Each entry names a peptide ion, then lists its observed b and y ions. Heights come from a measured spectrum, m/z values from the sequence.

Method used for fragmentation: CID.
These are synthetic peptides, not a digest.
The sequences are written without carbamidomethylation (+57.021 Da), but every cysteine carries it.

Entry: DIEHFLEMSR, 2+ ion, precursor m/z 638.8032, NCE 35
229.118 3 = b2; 262.151 3 = y2; 358.161 2 = b3; 393.191 26 = y3;
442.711 1 = b7++; 460.226 100 = y7++; 495.220 23 = b4; 522.234 23 = y4;
524.748 25 = y8++; 581.290 18 = y9++; 635.318 3 = y5; 642.288 3 = b5;
755.372 11 = b6; 782.387 74 = y6; 884.415 13 = b7; 919.445 31 = y7;
1015.455 4 = b8; 1048.488 16 = y8; 1102.487 2 = b9

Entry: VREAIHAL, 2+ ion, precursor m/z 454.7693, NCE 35
203.139 6 = y2; 340.198 55 = y3; 353.703 100 = b6++; 385.219 1 = b3;
389.222 85 = b7++; 569.341 31 = b5; 653.362 1 = y6; 706.399 14 = b6

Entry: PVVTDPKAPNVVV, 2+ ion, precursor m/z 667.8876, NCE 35
197.128 1 = b2; 217.155 2 = y2; 296.197 5 = b3; 369.213 1 = b7++;
397.245 4 = b4; 510.280 2 = b10++; 512.271 30 = b5; 527.319 5 = y5;
559.814 48 = b11++; 569.827 6 = y11++; 598.356 2 = y6; 609.324 100 = b6;
619.361 4 = y12++; 737.419 2 = b7; 808.456 5 = b8; 823.504 26 = y8;
938.531 6 = y9; 1039.578 6 = y10; 1118.620 11 = b11; 1138.647 5 = y11

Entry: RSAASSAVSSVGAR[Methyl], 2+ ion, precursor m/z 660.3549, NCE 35
189.135 9 = y1; 244.140 5 = b2; 260.172 2 = y2; 315.178 6 = b3;
316.162 5 = b7++; 317.193 8 = y3; 345.201 2 = y7++; 365.696 12 = b8++;
386.215 7 = b4; 409.212 7 = b9++; 416.262 11 = y4; 452.728 5 = b10++;
473.247 8 = b5; 502.262 1 = b11++; 503.294 12 = y5; 530.773 10 = b12++;
538.788 3 = y12++; 560.279 17 = b6; 566.291 7 = b13++; 582.304 4 = y13++;
590.326 28 = y6; 631.316 41 = b7; 689.394 18 = y7; 730.384 46 = b8;
760.431 17 = y8; 817.416 19 = b9; 847.463 24 = y9; 904.448 28 = b10;
934.495 22 = y10; 1003.517 43 = b11; 1005.532 23 = y11; 1060.538 26 = b12;
1076.569 34 = y12; 1131.575 100 = b13; 1163.601 63 = y13

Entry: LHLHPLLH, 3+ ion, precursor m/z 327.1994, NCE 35
156.077 25 = y1; 182.621 3 = b3++; 240.152 100 = y4++; 251.150 47 = b2;
269.161 7 = y2; 308.682 32 = y5++; 356.219 5 = b6++; 364.234 6 = b3;
365.224 27 = y6++; 382.245 5 = y3; 412.761 5 = b7++; 433.753 49 = y7++;
479.298 19 = y4; 501.293 22 = b4; 598.346 1 = b5; 616.357 1 = y5

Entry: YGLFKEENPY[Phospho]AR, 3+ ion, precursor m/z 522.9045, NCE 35
221.092 16 = b2; 246.156 2 = y2; 293.623 36 = y4++; 334.176 15 = b3;
350.644 5 = y5++; 434.216 2 = b7++; 479.687 1 = y7++; 481.245 5 = b4;
489.186 6 = y3; 491.237 18 = b8++; 543.734 19 = y8++; 586.238 31 = y4;
609.340 2 = b5; 617.269 100 = y9++; 661.279 1 = b10++; 673.811 41 = y10++;
700.281 2 = y5; 702.321 30 = y11++; 738.382 1 = b6; 867.425 4 = b7;
981.468 10 = b8

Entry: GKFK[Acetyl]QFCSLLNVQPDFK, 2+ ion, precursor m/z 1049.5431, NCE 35
294.181 4 = y2; 409.208 3 = y3; 503.298 6 = b4; 506.261 68 = y4;
537.303 2 = y9++; 631.356 5 = b5; 634.320 14 = y5; 660.834 1 = y11++;
733.388 12 = y6; 734.369 3 = y12++; 778.425 9 = b6; 796.916 3 = b13++;
798.398 1 = y13++; 847.431 32 = y7; 883.451 2 = y14++; 902.956 5 = b15++;
938.455 12 = b7; 956.985 5 = y15++; 960.515 27 = y8; 976.490 10 = b16++;
1021.032 9 = y16++; 1025.487 9 = b8; 1073.599 10 = y9; 1138.571 19 = b9;
1160.631 20 = y10; 1251.655 33 = b10; 1320.662 24 = y11; 1365.698 15 = b11;
1464.767 56 = b12; 1467.730 28 = y12; 1592.825 100 = b13; 1595.789 14 = y13;
1689.878 1 = b14; 1765.894 4 = y14; 1804.905 29 = b15; 1912.963 1 = y15;
1951.974 2 = b16

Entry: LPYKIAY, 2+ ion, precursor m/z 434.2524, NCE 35
182.081 6 = y1; 211.144 6 = b2; 253.118 2 = y2; 329.184 4 = y5++;
343.715 1 = b6++; 377.710 100 = y6++; 494.297 2 = y4; 615.386 2 = b5;
657.361 23 = y5; 686.424 8 = b6; 754.413 19 = y6

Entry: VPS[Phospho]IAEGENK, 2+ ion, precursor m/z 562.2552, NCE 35
197.128 6 = b2; 261.156 10 = y2; 288.635 1 = y5++; 364.127 3 = b3;
380.695 2 = y7++; 390.198 2 = y3; 447.220 15 = y4; 464.195 20 = y8++;
477.211 3 = b4; 512.721 100 = y9++; 548.248 7 = b5; 576.262 10 = y5;
647.299 20 = y6; 677.291 8 = b6; 734.312 2 = b7; 760.384 6 = y7;
863.355 6 = b8; 927.382 8 = y8; 977.398 4 = b9; 1024.435 2 = y9

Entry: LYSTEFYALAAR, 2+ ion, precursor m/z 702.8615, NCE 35
246.156 17 = y2; 277.155 23 = b2; 317.193 29 = y3; 364.187 7 = b3;
406.227 4 = y7++; 430.277 9 = y4; 465.234 5 = b4; 470.748 3 = y8++;
501.314 56 = y5; 521.272 6 = y9++; 564.788 6 = y10++; 594.277 32 = b5;
646.320 27 = y11++; 664.378 64 = y6; 741.345 17 = b6; 811.446 94 = y7;
904.409 21 = b7; 940.489 27 = y8; 975.446 8 = b8; 1041.536 23 = y9;
1088.530 26 = b9; 1128.568 100 = y10; 1159.567 21 = b10; 1291.632 3 = y11

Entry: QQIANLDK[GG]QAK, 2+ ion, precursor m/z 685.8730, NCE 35
218.150 7 = y2; 257.124 11 = b2; 346.208 14 = y3; 352.190 8 = y5++;
370.208 10 = b3; 441.246 7 = b4; 465.754 5 = y7++; 501.272 31 = y8++;
513.272 2 = b8++; 555.289 7 = b5; 557.814 34 = y9++; 577.302 3 = b9++;
588.346 74 = y4; 612.820 8 = b10++; 621.844 17 = y10++; 668.373 100 = b6;
703.373 86 = y5; 783.400 13 = b7; 816.457 58 = y6; 930.500 80 = y7;
1001.537 66 = y8; 1025.537 4 = b8; 1114.621 32 = y9; 1153.596 5 = b9;
1224.633 9 = b10

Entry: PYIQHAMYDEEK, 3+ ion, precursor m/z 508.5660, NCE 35
147.113 1 = y1; 203.103 2 = y3++; 261.123 16 = b2; 276.155 23 = y2;
320.166 48 = b5++; 342.148 14 = y5++; 355.685 38 = b6++; 374.207 7 = b3;
405.198 11 = y3; 407.668 4 = y6++; 421.205 8 = b7++; 443.187 3 = y7++;
502.266 15 = b4; 511.716 4 = y8++; 520.225 5 = y4; 560.250 47 = b9++;
575.745 6 = y9++; 624.771 50 = b10++; 632.287 85 = y10++; 639.325 16 = b5;
683.288 31 = y5; 689.293 11 = b11++; 710.362 8 = b6; 713.819 100 = y11++;
814.329 45 = y6; 841.403 8 = b7; 885.366 26 = y7; 1004.466 4 = b8;
1022.425 12 = y8; 1119.493 3 = b9